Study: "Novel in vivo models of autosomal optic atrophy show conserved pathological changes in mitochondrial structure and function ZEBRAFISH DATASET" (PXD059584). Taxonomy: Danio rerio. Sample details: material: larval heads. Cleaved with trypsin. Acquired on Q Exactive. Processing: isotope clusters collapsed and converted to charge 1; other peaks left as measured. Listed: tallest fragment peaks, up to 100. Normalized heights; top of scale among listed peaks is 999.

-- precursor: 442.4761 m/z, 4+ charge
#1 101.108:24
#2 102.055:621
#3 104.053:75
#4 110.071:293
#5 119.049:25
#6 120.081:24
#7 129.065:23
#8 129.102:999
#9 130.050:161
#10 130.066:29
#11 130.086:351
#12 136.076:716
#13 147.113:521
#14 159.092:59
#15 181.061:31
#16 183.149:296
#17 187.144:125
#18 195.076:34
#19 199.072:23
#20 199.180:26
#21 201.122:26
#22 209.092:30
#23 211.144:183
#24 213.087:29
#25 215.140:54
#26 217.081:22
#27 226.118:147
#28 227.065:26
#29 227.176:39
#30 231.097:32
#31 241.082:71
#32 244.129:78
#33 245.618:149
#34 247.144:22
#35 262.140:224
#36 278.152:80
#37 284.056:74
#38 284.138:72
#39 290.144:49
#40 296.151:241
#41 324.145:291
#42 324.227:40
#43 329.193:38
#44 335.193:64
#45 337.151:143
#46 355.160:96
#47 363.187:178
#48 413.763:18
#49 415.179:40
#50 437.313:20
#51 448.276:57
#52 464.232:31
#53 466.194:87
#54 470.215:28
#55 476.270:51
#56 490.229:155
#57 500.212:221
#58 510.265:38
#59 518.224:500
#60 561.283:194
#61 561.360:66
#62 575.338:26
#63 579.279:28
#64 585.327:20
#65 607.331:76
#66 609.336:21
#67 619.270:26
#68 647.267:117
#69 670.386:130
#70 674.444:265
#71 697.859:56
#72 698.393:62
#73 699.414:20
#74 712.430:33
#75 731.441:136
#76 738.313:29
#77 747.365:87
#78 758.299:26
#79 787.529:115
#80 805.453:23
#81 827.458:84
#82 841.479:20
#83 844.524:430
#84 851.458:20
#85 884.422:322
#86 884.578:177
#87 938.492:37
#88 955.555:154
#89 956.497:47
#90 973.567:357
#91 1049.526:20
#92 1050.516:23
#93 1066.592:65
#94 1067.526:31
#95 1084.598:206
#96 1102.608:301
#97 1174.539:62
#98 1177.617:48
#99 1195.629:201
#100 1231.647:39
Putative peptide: EDKYEEEIRVLTDK
Estimated confidence: near certain, 99%
Elemental formula: C76H123N19O29
Calculated monoisotopic mass: 1765.8734 Da
Precursor error: +1.1 ppm
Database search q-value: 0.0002
Protein: Tropomyosin 2 (beta) (tpm2, A0A0R4IM99)
Measured neutral mass: 1765.875 Da
Residues whose order the peaks leave open: E1-K3
Fragment annotation: 101.108: Imm-K, 102.055: a1, 129.102: y1-H2O, 130.086: y1-NH3, 136.076: Imm-Y, 147.113: y1, 187.144: int. LT-CO, 215.140: int. LT, 217.081: a2, 227.065: b2-H2O, 244.129: y2-H2O, 262.140: y2, 355.160: b3-H2O, 363.187: y3, 413.763: y7-H2O 2+, 476.270: y4, 518.224: b4-H2O, 575.338: y5, 647.267: b5-H2O, 697.859: y11 2+, 731.441: y6, 844.524: y7, 955.555: y8-H2O, 973.567: y8, 1084.598: y9-H2O, 1102.608: y9, 1174.539: b9-H2O, 1231.647: y10